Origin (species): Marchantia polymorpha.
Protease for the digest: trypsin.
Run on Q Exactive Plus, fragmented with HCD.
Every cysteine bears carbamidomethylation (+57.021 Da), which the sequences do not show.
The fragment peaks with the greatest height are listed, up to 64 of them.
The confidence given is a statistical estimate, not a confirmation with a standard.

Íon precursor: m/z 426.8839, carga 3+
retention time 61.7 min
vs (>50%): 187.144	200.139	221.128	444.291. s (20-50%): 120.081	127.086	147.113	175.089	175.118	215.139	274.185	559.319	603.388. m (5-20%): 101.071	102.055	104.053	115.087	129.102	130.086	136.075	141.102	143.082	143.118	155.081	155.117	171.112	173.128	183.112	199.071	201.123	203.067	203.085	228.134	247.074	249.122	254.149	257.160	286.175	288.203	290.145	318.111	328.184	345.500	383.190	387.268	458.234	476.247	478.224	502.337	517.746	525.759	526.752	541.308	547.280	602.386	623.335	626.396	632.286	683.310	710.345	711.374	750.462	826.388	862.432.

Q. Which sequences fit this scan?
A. TIAMDSTDGLVR (99%)

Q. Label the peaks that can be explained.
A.
a2 187.144
y4 444.291
y1 175.118
y5 559.319
b2 215.139
y2 274.185
y3 387.268
b3 286.175
int AMD 318.111
y5-H2O 541.308
y8 862.432
y2-NH3 257.160
imm. M 104.053

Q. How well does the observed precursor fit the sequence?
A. From the calculated m/z, 426.8835, an error of +1.0 ppm follows.

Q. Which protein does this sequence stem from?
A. ATP synthase subunit beta (AXG93_1502s1050, A0A176WFE7), residues 139 to 150.

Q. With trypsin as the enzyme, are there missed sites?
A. Count: 0.

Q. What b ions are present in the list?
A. b2 and b3.